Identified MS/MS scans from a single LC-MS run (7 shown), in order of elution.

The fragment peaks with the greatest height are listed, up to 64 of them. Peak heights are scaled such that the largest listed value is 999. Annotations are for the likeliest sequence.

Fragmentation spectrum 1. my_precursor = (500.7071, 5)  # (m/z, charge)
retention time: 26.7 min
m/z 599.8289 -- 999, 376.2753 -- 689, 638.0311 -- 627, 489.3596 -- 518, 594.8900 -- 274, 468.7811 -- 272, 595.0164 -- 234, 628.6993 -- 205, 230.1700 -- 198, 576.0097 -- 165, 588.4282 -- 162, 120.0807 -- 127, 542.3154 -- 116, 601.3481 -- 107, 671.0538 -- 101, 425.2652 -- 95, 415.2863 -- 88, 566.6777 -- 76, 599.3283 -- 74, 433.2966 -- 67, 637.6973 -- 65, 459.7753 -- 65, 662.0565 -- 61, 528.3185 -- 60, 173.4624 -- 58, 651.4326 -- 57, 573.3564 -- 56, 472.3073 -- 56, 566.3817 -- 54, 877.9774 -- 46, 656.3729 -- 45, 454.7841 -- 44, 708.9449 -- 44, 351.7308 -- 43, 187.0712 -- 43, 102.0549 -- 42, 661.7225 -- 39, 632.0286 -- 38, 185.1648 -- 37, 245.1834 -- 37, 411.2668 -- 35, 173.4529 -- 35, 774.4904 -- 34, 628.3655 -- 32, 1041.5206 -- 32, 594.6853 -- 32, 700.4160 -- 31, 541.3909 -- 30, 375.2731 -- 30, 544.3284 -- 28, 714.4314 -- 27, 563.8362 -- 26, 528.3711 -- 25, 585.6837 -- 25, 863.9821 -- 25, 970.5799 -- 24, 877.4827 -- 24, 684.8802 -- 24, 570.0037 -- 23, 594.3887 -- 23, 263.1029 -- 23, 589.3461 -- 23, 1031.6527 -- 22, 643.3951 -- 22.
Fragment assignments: 376.28 [y1+ +K(tmt)]; 489.36 [y2+ +I]; 245.18 [y2++]; 588.43 [y3+ +V]; 774.49 [y5+ +GE]; 566.38 [y6++ +K(tmt)]; 594.89 [y7++ +G]; 651.43 [y8++ +L]; 708.94 [y9++ +D]; 351.73 [b2++ +(tmt)-DK(tmt)]; 425.27 [b3++ +F]; 468.78 [b4++ +S]; 542.32 [b5++ +F]; 599.83 [b6++ +D]; 656.37 [b7++ +L]; 684.88 [b8++ +G]; 576.01 [b9+++ +K(tmt)]; 595.02 [b10+++ +G]; 638.03 [b11+++ +E]; 671.05 [b12+++ +V]; 459.78 [b4-H2O++]; 187.07 [internal GE]; 263.10 [internal FD]; 415.29 [internal GK(tmt)]; 472.31 [internal GK(tmt)G]; 528.37 [internal LGK(tmt)]; 544.33 [internal K(tmt)GE]; 601.35 [internal GK(tmt)GE]; 643.40 [internal DLGK(tmt)]; 102.05 [imm E]; 120.08 [imm F]; 230.17 [tag ion]
Match: (tmt)-DK(tmt)FSFDLGK(tmt)GEVIK(tmt), very high, 99%
Formula: C105[13C]16H195N21[15N]4O30; Calculated monoisotopic mass: 2498.4920 Da; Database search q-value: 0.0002; Precursor neutral mass: 2498.499 Da; Residues whose order the peaks leave open: D1-K2

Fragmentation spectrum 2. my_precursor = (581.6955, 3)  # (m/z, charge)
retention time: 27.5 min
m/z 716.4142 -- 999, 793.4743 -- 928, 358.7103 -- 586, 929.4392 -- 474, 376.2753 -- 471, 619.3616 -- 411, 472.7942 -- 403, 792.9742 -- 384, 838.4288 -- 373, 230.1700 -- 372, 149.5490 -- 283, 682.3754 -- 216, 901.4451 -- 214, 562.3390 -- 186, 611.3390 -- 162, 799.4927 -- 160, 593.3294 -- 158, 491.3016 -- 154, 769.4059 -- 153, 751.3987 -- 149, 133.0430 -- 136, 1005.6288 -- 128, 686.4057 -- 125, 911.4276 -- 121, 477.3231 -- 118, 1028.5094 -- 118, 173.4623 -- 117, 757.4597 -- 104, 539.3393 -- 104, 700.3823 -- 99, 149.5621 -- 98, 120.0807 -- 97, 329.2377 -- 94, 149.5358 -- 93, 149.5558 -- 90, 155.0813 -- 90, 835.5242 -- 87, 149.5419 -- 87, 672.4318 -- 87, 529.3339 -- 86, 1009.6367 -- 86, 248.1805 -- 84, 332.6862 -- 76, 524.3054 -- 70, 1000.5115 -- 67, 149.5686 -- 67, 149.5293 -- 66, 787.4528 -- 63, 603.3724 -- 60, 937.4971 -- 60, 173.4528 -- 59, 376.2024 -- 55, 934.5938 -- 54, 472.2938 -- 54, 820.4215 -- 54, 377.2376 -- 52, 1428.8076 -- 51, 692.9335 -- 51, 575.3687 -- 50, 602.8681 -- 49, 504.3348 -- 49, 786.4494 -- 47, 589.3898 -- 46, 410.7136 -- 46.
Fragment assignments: 376.28 [y1+ +K(tmt)]; 539.34 [y2+ +Y]; 686.41 [y3+ +F]; 799.49 [y4+ +I]; 692.93 [y7++ +IK(tmt)D]; 472.29 [b2+ +(tmt)-EI]; 472.79 [b4++ +K(tmt)D]; 529.33 [b5++ +I]; 602.87 [b6++ +F]; 120.08 [imm F]; 230.17 [tag ion]; 603.37 [b6++ 13C]
Match: (tmt)-EIK(tmt)DIFYK(tmt), high, 90%
Formula: C75[13C]12H138N13[15N]3O20; Calculated monoisotopic mass: 1742.0587 Da; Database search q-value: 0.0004; Precursor neutral mass: 1742.065 Da; Residues whose order the peaks leave open: K3-D4
Looks chimeric with: (tmt)-FFSASC(cam)VPGADK(tmt), 3+, precursor 581.98. Ions: 491.30 [y2+]; 524.31 [b2+]; 562.34 [y3+]; 611.34 [b3+]; 619.36 [y4+]; 682.38 [b4+]; 716.41 [y5+]; 769.41 [b5+]; 929.44 [b6+]; 1028.51 [b7+]

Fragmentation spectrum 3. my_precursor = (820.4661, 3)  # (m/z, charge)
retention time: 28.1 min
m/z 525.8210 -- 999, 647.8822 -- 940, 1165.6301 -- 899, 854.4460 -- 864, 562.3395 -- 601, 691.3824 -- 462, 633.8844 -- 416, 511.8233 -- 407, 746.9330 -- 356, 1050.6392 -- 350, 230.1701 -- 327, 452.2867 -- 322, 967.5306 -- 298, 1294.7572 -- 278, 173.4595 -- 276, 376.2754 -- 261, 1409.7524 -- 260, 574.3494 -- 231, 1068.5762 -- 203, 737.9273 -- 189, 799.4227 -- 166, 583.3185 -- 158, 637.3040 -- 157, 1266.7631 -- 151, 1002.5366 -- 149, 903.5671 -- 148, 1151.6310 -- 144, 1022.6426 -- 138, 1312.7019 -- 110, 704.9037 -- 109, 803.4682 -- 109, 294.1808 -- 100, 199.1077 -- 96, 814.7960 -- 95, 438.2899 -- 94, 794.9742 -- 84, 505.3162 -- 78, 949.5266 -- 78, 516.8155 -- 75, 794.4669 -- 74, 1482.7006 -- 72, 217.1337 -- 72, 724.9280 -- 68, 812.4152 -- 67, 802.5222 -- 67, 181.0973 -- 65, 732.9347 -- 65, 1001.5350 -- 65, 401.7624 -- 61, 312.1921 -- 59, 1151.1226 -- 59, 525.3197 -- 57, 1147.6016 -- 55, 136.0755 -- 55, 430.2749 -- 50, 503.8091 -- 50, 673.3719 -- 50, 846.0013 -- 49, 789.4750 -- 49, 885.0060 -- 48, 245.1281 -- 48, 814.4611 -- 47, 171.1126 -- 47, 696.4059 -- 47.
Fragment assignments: 376.28 [y1+ +K(tmt)]; 505.32 [y2+ +E]; 562.34 [y3+ +G]; 691.38 [y4+ +E]; 854.45 [y5+ +Y]; 967.53 [y6+ +I]; 1068.58 [y7+ +T]; 1165.63 [y8+ +P]; 583.32 [y8++]; 1312.70 [y9+ +F]; 1409.75 [y10+ +P]; 802.52 [b3+ +(tmt)-SK(tmt)Q]; 401.76 [b3++]; 903.57 [b4+ +T]; 452.29 [b4++]; 1050.64 [b5+ +F]; 525.82 [b5++]; 574.35 [b6++ +P]; 1294.76 [b7+ +F]; 647.88 [b7++]; 696.41 [b8++ +P]; 746.93 [b9++ +T]; 803.47 [b10++ +I]; 885.01 [b11++ +Y]; 949.53 [b12++ +E]; 673.37 [y4-H2O+]; 516.82 [b5-H2O++]; 737.93 [b9-H2O++]; 794.47 [b10-H2O++]; 1022.64 [a5+]; 1266.76 [a7+]; 814.46 [p-H2O+++]; 814.80 [p-NH3+++]; 171.11 [internal PT-CO]; 181.10 [internal PT-H2O]; 199.11 [internal PT]; 217.13 [internal FP-CO]; 245.13 [internal FP]; 294.18 [internal PTI-H2O]; 312.19 [internal PTI]; 136.08 [imm Y]; 230.17 [tag ion]; 794.97 [b10-H2O++ 13C]
Match: (tmt)-SK(tmt)QTFPFPTIYEGEK(tmt), very high, 99%
Formula: C107[13C]12H182N21[15N]3O31; Calculated monoisotopic mass: 2458.3716 Da; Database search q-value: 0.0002; Precursor neutral mass: 2458.376 Da; Residues whose order the peaks leave open: S1-Q3

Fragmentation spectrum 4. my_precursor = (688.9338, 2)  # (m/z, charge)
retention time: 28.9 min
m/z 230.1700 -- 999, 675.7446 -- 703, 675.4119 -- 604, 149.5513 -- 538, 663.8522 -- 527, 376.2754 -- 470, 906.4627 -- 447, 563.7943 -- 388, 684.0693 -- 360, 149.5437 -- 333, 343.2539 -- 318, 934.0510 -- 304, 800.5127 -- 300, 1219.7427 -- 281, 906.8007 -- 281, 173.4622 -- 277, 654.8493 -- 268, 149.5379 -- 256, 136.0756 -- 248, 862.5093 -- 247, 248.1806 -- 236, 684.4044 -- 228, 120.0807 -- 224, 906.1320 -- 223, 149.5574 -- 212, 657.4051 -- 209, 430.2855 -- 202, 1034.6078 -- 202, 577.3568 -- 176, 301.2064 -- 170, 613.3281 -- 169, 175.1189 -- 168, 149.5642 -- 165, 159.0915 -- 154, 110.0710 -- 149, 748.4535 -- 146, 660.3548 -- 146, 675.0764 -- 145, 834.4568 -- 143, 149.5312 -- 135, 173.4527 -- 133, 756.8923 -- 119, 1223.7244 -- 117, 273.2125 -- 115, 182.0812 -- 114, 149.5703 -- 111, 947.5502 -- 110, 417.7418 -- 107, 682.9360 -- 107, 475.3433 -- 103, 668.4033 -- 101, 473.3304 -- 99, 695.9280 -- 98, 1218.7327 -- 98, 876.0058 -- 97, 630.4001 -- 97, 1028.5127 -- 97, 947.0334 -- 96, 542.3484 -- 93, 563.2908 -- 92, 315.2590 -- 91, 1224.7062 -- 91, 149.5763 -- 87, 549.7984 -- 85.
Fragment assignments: 376.28 [y1+ +K(tmt)]; 475.34 [y2+ +V]; 800.51 [y5+ +PEV]; 1034.61 [y7+ +SF]; 343.25 [b1+ +(tmt)-I]; 430.29 [b2+ +S]; 577.36 [b3+ +F]; 315.26 [a1+]; 120.08 [imm F]; 230.17 [tag ion]
Match: (tmt)-ISFPEVVK(tmt), high, 90%
Formula: C60[13C]8H111N11[15N]2O16; Calculated monoisotopic mass: 1375.8481 Da; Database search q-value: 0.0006; Precursor neutral mass: 1375.853 Da; Residues whose order the peaks leave open: P4-V6

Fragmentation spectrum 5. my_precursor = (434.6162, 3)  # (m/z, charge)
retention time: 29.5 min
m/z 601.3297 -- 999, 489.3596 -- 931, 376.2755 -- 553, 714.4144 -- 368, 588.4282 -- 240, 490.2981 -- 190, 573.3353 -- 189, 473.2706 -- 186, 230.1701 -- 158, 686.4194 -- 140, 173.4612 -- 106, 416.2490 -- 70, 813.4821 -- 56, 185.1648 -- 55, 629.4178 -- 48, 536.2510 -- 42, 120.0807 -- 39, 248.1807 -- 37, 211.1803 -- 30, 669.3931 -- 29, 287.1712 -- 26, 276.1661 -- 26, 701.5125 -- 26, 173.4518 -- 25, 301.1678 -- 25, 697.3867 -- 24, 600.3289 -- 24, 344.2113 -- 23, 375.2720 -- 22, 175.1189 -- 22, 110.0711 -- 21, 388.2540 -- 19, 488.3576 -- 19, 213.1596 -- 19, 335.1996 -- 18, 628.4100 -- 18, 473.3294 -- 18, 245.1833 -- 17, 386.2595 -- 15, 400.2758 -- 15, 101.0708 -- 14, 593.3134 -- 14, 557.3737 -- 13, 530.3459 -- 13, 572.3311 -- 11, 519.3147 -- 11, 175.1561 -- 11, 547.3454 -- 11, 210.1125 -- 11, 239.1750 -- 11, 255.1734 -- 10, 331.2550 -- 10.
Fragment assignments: 376.28 [y1+ +K(tmt)]; 489.36 [y2+ +L]; 245.18 [y2++]; 588.43 [y3+ +V]; 701.51 [y4+ +I]; 416.25 [b1+ +(tmt)-W]; 473.27 [b2+ +G]; 601.33 [b3+ +Q]; 714.41 [b4+ +I]; 813.48 [b5+ +V]; 697.39 [b4-NH3+]; 388.25 [a1+]; 573.34 [a3+]; 686.42 [a4+]; 185.16 [internal IV-CO]; 213.16 [internal IV]; 101.07 [imm Q]; 230.17 [tag ion]
Match: (tmt)-WGQIVLK(tmt), very high, 98%
Formula: C57[13C]8H106N12[15N]2O13; Calculated monoisotopic mass: 1300.8273 Da; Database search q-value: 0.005; Precursor neutral mass: 1300.827 Da; Residues whose order the peaks leave open: none

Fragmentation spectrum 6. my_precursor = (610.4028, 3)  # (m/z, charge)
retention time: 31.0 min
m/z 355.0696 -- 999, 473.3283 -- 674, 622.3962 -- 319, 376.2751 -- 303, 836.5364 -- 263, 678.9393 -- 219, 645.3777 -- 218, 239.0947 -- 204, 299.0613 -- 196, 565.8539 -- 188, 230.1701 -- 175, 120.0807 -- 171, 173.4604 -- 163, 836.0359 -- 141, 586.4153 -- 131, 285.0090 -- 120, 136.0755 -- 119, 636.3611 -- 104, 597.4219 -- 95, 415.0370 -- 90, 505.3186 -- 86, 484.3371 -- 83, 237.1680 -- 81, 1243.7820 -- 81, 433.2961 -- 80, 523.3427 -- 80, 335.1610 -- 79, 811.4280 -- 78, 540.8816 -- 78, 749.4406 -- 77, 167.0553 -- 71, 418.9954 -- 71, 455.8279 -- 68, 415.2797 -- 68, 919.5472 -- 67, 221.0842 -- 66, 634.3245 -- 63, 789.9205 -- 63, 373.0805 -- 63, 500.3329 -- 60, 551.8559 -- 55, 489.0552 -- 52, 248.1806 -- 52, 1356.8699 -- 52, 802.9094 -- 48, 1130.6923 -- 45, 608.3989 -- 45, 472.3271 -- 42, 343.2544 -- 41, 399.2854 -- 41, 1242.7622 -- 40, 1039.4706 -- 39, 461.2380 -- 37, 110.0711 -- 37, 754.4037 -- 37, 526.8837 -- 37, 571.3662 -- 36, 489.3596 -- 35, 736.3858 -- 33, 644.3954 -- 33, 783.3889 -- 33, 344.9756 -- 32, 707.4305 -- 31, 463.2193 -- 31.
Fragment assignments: 376.28 [y1+ +K(tmt)]; 473.33 [y2+ +P]; 237.17 [y2++]; 586.42 [y3+ +I]; 343.25 [b1+ +(tmt)-I]; 415.28 [b3++ +K(tmt)E]; 500.33 [b5++ +LG]; 1130.69 [b6+ +M]; 565.85 [b6++]; 1243.78 [b7+ +L]; 622.40 [b7++]; 1356.87 [b8+ +I]; 678.94 [b8++]; 230.17 [tag ion]
Match: (tmt)-IK(tmt)ELGMLIPK(tmt), very high, 99%
Formula: C77[13C]12H156N15[15N]3O19S; Calculated monoisotopic mass: 1828.1828 Da; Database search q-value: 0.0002; Precursor neutral mass: 1828.187 Da; Residues whose order the peaks leave open: K2-E3, L4-G5

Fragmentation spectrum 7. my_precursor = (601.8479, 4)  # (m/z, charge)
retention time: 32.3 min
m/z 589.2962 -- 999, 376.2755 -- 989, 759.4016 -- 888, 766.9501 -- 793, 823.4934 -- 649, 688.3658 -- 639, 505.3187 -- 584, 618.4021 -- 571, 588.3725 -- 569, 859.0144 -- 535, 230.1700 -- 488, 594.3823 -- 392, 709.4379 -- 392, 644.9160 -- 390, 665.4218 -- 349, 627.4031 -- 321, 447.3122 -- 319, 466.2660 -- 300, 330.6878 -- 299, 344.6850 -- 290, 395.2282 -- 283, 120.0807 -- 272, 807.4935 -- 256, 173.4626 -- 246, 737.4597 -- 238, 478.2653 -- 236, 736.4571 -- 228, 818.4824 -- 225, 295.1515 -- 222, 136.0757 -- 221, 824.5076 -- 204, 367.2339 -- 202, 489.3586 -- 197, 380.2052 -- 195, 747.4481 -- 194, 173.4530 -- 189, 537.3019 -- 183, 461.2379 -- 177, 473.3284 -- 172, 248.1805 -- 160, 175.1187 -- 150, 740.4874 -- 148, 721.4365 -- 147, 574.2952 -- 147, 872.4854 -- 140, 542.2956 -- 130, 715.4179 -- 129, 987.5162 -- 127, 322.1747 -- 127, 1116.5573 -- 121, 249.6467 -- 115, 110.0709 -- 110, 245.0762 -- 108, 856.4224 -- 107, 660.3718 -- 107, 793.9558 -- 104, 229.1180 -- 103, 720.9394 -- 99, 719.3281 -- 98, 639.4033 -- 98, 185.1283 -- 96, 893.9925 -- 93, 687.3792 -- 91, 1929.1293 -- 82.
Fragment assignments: 376.28 [y1+ +K(tmt)]; 505.32 [y2+ +E]; 618.40 [y3+ +I]; 747.45 [y4+ +E]; 818.48 [y5+ +A]; 588.37 [y6++ +K(tmt)]; 644.92 [y7++ +I]; 709.44 [y8++ +E]; 766.95 [y9++ +D]; 823.49 [y10++ +L]; 859.01 [y11++ +A]; 461.24 [b2+ +(tmt)-AC(cam)]; 589.30 [b3+ +Q]; 688.37 [b4+ +V]; 759.40 [b5+ +A]; 872.49 [b6+ +L]; 987.52 [b7+ +D]; 1116.56 [b8+ +E]; 793.96 [b10++ +IK(tmt)]; 893.99 [b12++ +AE]; 660.37 [a4+]; 185.13 [internal AL]; 229.12 [internal LD]; 245.08 [internal DE]; 715.42 [internal DEIK(tmt)]; 230.17 [tag ion]
Match: (tmt)-AC(cam)QVALDEIK(tmt)AEIEK(tmt), very high, 99%
Formula: C97[13C]12H185N22[15N]3O32S; Calculated monoisotopic mass: 2403.3652 Da; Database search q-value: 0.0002; Precursor neutral mass: 2403.362 Da; Residues whose order the peaks leave open: A1-C2

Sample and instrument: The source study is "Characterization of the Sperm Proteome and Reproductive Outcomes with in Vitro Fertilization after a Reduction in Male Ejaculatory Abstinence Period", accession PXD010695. Derived from Homo sapiens. Experimental condition: material: sperm from semen; clinical group: normal. Peptides were generated by digestion with trypsin. Acquisition: HCD on Orbitrap Fusion.